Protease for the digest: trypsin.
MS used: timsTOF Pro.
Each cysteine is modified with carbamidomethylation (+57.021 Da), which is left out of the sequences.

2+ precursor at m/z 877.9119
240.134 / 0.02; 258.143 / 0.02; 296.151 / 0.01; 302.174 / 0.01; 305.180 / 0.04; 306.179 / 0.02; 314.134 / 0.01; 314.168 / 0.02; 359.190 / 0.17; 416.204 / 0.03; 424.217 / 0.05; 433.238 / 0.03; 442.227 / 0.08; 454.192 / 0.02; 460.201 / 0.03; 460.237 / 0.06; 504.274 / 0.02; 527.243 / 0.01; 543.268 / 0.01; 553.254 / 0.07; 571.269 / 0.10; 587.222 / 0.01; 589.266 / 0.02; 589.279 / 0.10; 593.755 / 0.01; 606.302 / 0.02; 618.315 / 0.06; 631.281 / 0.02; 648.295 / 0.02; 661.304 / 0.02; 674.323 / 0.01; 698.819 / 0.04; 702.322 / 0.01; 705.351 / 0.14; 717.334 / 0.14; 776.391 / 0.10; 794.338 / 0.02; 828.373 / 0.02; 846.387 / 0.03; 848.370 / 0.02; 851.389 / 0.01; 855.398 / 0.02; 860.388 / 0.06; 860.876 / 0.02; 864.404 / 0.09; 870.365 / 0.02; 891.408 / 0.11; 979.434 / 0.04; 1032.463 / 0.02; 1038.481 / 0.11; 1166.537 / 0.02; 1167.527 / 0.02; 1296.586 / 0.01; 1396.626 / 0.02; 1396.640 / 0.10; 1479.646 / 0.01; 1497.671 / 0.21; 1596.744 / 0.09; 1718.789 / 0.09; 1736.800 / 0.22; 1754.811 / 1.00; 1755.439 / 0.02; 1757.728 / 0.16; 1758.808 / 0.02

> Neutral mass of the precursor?
Computed: 1753.809 Da. Method: (m/z − 1.00728) × 2.

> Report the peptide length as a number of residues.
It has 17 residues.

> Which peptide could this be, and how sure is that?
* GTVTTEQFDASNAQTGK - confident, 99%

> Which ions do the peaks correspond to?
240.13 → b3-H2O
258.14 → b3
305.18 → y3
359.19 → b4
433.24 → y4
442.23 → b5-H2O
460.20 → internal-TTEQ
460.24 → b5
504.27 → y5
571.27 → b6-H2O
589.28 → b6
618.32 → y6
648.30 → y12 2+
698.82 → y13 2+
705.35 → y7
717.33 → b7
776.39 → y8
846.39 → b8-H2O
864.40 → b8
891.41 → y9
979.43 → b9
1032.46 → b10-H2O
1038.48 → y10
1166.54 → y11
1396.64 → y13
1479.65 → y14-H2O
1497.67 → y14
1596.74 → y15
1754.81 → p